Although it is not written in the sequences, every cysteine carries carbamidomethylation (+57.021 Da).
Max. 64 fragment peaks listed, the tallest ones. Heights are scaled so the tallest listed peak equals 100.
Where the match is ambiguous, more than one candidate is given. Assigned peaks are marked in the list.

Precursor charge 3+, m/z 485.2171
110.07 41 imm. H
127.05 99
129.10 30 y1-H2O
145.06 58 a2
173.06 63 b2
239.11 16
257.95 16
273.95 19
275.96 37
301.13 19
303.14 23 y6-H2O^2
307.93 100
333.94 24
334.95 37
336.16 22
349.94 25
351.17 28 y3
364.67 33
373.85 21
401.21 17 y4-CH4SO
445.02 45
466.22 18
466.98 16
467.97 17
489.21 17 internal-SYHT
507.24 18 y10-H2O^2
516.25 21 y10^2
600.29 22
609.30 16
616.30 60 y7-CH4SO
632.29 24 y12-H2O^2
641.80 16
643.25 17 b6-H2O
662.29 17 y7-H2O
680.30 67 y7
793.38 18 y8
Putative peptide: GDSYHTIGGTNGM(+15.99)K (probable, 90%)
Theoretical neutral mass: 1452.6303 Da | Explained intensity: 46% | Observed mass: 1452.629 Da | Order taken from the database: G1-D2, S3-Y4, H5-T6, G8-N11, G12-K14

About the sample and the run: Enzymatic digestion was performed using trypsin. Instrument for these spectra: Orbitrap Astral.